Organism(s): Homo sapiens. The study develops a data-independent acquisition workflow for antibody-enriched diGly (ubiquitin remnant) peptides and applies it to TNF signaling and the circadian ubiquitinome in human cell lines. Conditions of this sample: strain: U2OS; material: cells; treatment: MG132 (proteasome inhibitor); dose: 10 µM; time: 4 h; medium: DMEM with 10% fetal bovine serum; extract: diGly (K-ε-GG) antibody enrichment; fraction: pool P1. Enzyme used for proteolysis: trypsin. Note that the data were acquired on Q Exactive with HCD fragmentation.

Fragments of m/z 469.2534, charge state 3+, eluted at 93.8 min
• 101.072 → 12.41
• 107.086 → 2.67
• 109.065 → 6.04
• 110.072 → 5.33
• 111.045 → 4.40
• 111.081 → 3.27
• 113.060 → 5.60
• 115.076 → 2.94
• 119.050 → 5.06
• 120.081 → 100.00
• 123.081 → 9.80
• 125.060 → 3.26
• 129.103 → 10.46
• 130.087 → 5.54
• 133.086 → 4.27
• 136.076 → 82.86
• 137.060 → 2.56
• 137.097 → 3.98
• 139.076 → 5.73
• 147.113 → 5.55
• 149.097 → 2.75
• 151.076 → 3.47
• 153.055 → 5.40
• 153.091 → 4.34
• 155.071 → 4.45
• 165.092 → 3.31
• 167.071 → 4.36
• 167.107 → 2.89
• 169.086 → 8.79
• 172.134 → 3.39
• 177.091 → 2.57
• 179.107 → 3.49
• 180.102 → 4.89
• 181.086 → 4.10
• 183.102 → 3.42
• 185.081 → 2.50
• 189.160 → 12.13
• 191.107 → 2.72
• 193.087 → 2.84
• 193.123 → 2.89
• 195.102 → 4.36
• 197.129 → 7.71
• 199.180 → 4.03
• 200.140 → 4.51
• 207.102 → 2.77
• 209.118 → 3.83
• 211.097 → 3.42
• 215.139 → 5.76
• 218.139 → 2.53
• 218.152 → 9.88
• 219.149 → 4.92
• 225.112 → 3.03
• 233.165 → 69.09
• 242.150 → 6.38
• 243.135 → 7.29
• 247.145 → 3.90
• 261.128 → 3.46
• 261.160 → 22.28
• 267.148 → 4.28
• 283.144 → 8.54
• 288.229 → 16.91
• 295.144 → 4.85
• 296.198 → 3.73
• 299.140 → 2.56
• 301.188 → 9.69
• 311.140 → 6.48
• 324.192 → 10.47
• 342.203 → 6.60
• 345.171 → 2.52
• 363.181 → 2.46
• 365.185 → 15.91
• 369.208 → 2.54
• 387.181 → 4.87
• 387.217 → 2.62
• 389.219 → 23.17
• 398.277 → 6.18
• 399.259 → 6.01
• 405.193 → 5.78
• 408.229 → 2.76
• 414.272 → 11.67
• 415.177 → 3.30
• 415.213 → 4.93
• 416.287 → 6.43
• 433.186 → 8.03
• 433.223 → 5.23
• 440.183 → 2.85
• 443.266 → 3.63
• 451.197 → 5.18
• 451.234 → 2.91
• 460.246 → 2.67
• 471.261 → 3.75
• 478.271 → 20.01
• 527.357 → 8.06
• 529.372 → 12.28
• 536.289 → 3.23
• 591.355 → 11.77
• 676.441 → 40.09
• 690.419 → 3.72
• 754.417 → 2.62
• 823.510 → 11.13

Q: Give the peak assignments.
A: y1 = 147.113 | y2 = 218.152 | y3 = 365.185 | y4 = 478.271 | y5 = 591.355 | y6 = 754.417 | b2 = 243.135 | b3 = 342.203 | y1-H2O = 129.103 | y1-NH3 = 130.087 | y2-H2O = 200.140 | y3-CH4SO = 301.188 | y4-CH4SO = 414.272 | y5-CH4SO = 527.357 | y6-CH4SO = 690.419 | b3-H2O = 324.192 | b4-H2O = 471.261 | a2 = 215.139 | imm. F = 120.081 | imm. Y = 136.076

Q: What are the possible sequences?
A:
* ELVFYYLIM[Oxidation]AK - near certain, 99%

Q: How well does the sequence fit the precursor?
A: The error is +1.5 ppm relative to the theoretical m/z of 469.2527.

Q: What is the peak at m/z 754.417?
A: What appears at m/z 754.417 is y6, namely the last 6 residues (YLIMAK), charge 1+.

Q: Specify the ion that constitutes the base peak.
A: You are looking at imm. F at m/z 120.081, which corresponds to the immonium ion of phenylalanine.

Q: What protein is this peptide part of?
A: Alpha-2-macroglobulin (A2M, Q7SIH1, Bos taurus), residues 492 to 502.